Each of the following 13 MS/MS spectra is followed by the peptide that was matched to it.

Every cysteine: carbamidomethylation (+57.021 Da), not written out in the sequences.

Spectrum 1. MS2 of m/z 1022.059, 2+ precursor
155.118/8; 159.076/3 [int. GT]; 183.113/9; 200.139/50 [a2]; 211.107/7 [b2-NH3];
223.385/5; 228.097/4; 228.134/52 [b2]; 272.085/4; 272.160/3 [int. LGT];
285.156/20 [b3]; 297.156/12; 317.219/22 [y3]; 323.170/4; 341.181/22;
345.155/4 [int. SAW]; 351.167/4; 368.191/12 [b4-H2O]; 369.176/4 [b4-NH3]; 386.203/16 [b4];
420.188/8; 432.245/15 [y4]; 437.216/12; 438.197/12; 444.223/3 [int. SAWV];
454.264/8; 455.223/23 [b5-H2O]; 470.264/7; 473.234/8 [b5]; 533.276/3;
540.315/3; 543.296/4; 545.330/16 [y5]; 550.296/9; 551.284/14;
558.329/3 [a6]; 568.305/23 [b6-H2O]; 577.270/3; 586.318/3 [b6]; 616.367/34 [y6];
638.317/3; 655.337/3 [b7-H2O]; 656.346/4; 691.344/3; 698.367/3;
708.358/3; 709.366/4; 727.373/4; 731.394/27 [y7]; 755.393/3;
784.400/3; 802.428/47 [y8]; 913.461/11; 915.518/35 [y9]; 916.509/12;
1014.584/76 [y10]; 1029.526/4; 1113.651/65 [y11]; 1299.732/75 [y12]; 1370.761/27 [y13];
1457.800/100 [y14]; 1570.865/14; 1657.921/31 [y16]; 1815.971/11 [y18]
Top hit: NLGTSISAWVVLADALDGIK
Chance of being right: 0.99
Matched intensity: 78%
Cleavages seen: 16 of 19
Protein's organism: Verticillium dahliae
Precursor neutral mass: 2042.103 Da

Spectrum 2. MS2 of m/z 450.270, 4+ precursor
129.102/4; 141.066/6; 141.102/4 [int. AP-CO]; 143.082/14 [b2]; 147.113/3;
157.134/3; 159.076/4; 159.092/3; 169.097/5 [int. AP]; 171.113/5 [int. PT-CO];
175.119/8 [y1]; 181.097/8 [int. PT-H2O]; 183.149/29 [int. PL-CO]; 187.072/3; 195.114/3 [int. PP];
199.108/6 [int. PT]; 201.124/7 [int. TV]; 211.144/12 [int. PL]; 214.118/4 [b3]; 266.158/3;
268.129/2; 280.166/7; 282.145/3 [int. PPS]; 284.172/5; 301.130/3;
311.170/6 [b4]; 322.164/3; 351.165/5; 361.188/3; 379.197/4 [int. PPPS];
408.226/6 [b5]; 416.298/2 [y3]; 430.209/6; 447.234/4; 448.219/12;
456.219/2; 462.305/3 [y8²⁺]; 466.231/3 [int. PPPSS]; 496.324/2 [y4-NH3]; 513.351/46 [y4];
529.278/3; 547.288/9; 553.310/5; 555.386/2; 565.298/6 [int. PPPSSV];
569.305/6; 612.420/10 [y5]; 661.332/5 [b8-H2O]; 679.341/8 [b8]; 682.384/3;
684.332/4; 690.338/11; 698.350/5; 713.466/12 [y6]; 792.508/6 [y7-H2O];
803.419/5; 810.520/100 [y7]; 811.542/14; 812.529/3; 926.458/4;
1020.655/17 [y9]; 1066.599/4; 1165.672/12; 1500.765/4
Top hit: AAAPPPSSVPLPTVPLKR
Chance of being right: 0.99
Matched intensity: 67%
Cleavages seen: 13 of 17
Precursor neutral mass: 1797.051 Da

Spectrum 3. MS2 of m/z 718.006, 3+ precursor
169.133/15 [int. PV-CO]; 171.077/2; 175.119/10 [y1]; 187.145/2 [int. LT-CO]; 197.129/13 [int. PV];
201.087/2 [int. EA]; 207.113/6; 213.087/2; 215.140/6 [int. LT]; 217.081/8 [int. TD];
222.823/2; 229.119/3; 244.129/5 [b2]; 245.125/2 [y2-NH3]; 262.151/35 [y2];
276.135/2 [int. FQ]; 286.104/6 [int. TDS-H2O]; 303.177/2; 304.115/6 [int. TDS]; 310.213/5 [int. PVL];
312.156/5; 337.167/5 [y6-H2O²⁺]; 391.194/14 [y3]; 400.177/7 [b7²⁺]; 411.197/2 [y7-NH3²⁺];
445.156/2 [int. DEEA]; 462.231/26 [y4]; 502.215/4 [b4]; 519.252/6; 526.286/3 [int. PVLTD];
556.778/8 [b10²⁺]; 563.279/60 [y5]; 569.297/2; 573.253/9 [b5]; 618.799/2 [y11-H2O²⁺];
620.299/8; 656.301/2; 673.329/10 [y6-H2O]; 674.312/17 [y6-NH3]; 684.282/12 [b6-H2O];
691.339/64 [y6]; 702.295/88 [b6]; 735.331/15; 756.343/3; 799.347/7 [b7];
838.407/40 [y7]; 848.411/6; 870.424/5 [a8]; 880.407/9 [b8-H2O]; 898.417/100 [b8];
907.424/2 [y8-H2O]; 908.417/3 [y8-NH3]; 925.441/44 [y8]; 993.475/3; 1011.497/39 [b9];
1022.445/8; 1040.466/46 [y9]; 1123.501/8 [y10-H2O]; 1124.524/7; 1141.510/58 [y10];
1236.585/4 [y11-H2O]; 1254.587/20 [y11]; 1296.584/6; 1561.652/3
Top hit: KDEEAEPVLTDSFQTAESR
Chance of being right: 0.99
Matched intensity: 90%
Cleavages seen: 16 of 18
Precursor neutral mass: 2150.996 Da

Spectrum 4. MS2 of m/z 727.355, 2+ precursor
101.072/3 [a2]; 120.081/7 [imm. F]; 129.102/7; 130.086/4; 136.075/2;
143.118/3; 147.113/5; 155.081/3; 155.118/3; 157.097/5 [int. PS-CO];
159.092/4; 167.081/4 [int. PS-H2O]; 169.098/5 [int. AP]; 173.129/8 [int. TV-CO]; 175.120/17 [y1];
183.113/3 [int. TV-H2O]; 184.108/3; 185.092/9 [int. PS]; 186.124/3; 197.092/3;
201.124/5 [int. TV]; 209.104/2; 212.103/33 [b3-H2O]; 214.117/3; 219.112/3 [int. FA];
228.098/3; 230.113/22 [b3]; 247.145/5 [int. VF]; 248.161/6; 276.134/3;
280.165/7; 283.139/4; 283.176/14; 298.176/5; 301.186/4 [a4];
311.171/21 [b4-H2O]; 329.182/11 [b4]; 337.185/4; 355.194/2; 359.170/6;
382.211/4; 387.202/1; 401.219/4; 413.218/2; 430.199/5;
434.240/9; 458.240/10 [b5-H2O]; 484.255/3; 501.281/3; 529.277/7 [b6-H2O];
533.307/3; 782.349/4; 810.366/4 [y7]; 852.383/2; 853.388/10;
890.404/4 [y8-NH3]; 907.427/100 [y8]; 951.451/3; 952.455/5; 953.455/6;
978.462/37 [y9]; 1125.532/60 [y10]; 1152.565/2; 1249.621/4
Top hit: GATVFAPSNTAFDR
Chance of being right: 0.90
Matched intensity: 70%
Cleavages seen: 6 of 13
Precursor neutral mass: 1452.695 Da

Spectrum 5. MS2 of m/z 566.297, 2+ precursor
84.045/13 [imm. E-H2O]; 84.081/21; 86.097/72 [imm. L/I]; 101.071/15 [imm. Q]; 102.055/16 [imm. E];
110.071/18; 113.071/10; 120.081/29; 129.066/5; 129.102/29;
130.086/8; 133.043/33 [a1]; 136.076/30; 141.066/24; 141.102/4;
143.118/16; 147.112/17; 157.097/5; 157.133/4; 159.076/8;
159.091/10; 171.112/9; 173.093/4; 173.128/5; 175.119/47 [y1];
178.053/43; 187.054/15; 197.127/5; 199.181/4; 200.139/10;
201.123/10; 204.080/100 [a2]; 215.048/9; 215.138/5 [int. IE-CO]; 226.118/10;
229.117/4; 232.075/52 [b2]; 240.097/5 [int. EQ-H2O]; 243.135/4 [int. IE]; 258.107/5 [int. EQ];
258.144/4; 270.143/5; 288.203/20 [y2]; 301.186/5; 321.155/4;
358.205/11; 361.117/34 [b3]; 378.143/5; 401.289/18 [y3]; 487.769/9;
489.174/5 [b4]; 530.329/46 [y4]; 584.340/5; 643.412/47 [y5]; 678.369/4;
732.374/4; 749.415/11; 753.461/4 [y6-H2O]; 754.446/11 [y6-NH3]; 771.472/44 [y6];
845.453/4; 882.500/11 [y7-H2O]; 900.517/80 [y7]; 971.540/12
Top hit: CAEQIEIIR
Chance of being right: 0.99
Matched intensity: 61%
Cleavages seen: 7 of 8
Protein's organism: Verticillium dahliae
Precursor neutral mass: 1130.579 Da

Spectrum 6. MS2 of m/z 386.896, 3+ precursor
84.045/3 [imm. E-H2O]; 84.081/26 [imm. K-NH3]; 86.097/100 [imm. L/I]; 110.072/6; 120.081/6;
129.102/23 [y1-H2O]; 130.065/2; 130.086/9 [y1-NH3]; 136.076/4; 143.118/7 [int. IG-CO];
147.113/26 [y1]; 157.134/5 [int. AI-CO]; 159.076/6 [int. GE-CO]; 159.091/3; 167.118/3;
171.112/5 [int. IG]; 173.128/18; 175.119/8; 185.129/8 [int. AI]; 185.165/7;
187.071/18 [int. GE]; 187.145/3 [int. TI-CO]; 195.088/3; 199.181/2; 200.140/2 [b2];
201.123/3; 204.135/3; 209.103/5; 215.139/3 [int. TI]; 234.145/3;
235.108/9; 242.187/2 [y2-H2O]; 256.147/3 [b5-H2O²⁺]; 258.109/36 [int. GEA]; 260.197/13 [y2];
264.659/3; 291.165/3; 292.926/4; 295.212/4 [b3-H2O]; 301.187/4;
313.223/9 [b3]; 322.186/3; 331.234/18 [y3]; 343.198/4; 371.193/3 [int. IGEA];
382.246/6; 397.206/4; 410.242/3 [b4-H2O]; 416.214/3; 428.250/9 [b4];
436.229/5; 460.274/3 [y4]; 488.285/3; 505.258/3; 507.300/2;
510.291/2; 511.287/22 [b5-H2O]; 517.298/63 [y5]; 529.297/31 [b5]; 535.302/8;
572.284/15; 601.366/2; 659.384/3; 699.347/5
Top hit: KAIDTIGEALK
Chance of being right: 0.99
Matched intensity: 73%
Cleavages seen: 9 of 10
Protein's organism: Verticillium dahliae
Precursor neutral mass: 1157.666 Da

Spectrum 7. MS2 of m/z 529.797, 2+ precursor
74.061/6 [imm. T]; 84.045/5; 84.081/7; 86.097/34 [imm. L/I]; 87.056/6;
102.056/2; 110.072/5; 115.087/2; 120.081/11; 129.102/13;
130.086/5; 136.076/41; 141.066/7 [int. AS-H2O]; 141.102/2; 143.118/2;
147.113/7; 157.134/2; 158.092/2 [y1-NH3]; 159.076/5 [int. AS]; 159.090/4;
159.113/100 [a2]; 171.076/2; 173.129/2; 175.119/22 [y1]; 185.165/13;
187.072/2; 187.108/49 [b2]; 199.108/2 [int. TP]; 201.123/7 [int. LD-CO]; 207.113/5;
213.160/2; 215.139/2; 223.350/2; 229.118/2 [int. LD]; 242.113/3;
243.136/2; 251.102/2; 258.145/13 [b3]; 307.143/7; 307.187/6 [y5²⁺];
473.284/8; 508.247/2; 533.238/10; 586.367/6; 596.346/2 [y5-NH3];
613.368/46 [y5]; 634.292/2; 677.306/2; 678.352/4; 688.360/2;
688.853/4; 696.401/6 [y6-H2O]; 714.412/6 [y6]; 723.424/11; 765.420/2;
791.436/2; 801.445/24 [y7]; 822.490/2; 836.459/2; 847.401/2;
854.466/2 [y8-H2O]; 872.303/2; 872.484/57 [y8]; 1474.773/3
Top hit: SVASTPLLDR
Chance of being right: 0.99
Matched intensity: 64%
Cleavages seen: 5 of 9
Protein's organism: Verticillium dahliae
Precursor neutral mass: 1057.579 Da

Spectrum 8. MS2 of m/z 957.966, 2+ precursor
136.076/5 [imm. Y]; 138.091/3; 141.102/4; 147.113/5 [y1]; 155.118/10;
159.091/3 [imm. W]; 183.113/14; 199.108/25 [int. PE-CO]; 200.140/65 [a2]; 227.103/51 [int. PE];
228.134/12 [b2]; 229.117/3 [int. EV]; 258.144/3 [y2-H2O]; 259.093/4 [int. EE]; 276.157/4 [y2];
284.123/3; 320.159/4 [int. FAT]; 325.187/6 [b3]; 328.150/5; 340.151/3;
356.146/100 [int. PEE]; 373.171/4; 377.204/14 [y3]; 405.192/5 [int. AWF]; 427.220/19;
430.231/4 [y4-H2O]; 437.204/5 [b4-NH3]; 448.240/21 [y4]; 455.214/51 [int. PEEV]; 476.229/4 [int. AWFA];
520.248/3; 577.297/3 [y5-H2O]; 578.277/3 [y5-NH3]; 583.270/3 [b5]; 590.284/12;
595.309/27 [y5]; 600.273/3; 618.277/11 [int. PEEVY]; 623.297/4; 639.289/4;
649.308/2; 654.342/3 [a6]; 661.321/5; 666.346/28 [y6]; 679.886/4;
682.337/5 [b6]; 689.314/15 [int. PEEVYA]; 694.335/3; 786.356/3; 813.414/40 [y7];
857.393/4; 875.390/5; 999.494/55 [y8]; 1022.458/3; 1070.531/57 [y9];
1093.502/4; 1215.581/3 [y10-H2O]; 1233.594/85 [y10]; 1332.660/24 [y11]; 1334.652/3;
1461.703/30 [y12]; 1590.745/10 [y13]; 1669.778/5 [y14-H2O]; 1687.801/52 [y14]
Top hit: NLPEEVYAWFAFATEK
Chance of being right: 0.99
Matched intensity: 87%
Cleavages seen: 14 of 15
Protein's organism: Verticillium dahliae
Precursor neutral mass: 1913.917 Da

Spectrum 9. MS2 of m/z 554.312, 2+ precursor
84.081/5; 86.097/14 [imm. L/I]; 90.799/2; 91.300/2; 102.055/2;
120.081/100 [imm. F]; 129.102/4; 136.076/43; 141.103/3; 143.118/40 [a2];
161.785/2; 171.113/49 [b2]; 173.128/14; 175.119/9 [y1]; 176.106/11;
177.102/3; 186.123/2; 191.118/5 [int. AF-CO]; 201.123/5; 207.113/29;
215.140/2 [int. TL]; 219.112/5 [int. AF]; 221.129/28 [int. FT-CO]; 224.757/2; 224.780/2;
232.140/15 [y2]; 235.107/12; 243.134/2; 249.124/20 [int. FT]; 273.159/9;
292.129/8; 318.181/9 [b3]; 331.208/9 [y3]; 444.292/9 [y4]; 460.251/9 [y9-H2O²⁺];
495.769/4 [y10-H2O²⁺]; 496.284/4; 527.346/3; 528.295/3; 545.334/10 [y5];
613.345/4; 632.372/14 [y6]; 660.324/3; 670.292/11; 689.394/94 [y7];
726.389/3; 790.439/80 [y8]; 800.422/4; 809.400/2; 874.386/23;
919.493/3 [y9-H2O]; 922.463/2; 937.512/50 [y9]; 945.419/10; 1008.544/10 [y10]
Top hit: VAFTGSTLVGR
Chance of being right: 0.99
Matched intensity: 71%
Cleavages seen: 10 of 10
Protein's organism: Verticillium dahliae
Precursor neutral mass: 1106.609 Da

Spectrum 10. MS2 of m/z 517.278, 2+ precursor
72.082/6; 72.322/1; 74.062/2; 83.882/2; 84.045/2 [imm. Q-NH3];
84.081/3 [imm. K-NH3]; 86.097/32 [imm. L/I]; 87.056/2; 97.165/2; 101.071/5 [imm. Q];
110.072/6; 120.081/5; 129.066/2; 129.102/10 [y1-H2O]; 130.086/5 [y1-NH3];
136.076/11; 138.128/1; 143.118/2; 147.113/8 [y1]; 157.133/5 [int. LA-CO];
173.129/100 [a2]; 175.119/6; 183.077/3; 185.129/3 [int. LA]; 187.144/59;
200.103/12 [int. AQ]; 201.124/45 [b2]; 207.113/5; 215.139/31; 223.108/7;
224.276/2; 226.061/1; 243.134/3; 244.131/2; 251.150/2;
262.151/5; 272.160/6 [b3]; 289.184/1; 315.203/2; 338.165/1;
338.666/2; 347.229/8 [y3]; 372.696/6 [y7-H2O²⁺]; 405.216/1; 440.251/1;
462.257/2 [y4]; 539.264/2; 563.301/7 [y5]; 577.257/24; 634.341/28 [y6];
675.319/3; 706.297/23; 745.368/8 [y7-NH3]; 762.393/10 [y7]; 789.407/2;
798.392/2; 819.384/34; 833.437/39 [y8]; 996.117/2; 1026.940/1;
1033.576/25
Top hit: SLAQATDSIK
Chance of being right: 0.99
Matched intensity: 54%
Cleavages seen: 7 of 9
Precursor neutral mass: 1032.541 Da

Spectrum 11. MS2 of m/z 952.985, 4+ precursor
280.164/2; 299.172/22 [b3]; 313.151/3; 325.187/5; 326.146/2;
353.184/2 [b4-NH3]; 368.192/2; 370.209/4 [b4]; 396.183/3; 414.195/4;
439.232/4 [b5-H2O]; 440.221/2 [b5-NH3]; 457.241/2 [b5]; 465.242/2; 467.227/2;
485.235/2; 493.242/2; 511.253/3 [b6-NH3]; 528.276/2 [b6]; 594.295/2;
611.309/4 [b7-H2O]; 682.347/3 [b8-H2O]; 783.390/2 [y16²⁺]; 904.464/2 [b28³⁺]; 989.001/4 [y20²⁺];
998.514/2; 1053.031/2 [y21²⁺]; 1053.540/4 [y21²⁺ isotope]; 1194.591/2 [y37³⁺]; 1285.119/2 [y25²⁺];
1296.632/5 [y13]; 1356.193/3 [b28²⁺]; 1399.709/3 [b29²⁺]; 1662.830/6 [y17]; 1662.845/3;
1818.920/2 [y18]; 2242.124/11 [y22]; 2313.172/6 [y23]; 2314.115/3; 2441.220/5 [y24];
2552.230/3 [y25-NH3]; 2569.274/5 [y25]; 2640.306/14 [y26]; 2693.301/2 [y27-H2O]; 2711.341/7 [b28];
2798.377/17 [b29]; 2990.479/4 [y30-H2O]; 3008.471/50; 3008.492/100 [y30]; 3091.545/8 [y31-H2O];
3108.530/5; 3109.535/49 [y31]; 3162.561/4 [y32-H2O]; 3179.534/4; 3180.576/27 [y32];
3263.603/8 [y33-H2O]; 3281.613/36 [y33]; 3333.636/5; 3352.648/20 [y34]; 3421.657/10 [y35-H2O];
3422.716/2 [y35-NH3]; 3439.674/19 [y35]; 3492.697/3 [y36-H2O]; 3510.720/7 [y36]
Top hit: LNAASATATPLSAAQQAHQASRPPATPTSNSGYATSALK
Chance of being right: 0.99
Matched intensity: 82%
Cleavages seen: 21 of 38
Precursor neutral mass: 3807.911 Da

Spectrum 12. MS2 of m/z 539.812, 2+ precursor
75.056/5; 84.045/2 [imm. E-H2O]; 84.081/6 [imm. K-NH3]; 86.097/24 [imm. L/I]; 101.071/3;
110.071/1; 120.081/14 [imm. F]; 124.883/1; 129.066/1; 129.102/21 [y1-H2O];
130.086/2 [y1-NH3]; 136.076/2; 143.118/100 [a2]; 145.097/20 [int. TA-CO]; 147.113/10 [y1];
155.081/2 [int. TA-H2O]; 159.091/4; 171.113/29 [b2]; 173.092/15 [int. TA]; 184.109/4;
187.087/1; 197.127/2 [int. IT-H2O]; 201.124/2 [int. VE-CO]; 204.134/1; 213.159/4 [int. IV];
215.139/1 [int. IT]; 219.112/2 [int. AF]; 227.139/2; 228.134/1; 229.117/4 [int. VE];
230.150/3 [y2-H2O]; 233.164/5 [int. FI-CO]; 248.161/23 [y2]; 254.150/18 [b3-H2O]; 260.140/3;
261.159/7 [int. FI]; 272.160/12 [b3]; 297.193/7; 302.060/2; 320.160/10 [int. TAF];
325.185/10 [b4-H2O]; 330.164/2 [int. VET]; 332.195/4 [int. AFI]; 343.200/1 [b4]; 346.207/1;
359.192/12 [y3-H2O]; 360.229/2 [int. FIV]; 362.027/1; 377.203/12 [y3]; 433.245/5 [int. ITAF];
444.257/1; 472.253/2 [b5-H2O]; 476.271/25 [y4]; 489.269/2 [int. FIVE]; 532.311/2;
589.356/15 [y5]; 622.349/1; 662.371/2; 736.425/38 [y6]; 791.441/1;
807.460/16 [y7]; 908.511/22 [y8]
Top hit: GITAFIVETK
Chance of being right: 0.99
Matched intensity: 91%
Cleavages seen: 8 of 9
Precursor neutral mass: 1077.609 Da

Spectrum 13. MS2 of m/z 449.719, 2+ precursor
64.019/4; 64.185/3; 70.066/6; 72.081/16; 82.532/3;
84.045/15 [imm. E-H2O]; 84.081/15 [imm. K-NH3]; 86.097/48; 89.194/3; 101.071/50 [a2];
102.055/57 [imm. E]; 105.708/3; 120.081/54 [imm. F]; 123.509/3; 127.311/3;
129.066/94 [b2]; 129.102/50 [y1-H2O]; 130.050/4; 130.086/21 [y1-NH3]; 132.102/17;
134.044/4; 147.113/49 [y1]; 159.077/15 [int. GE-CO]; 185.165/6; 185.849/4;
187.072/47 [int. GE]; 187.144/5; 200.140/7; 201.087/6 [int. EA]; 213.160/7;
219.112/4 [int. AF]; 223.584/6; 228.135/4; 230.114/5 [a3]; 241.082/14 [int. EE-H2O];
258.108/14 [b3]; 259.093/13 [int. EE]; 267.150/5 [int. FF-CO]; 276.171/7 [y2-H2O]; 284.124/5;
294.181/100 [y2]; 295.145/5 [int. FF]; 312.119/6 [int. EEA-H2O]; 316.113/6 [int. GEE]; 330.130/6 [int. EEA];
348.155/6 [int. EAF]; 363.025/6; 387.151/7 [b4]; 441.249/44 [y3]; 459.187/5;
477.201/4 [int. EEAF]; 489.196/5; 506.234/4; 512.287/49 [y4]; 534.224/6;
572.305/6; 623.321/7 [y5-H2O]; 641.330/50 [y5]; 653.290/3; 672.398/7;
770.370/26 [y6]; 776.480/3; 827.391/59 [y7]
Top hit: AGEEAFFK
Chance of being right: 0.99
Matched intensity: 81%
Cleavages seen: 7 of 7
Protein's organism: Verticillium dahliae
Precursor neutral mass: 897.423 Da

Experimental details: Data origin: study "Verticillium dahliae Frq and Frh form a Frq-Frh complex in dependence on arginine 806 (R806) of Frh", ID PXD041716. This sample is of Verticillium dahliae JR2 origin. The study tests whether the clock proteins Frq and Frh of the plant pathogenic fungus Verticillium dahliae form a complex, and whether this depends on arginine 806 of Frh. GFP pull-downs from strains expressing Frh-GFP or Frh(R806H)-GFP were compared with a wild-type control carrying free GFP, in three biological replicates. Mycelia grown 2 days in simulated xylem medium in light; GFP-trap pull-down; chloroform-methanol extraction; trypsin digestion with RapiGest; StageTip cleanup; LC-MS/MS on Q Exactive HF (HCD); MaxQuant/Perseus label-free analysis. Digestion protease: trypsin. Instrument for these spectra: Q Exactive HF. Note that fragments of known charge are reported as if singly charged.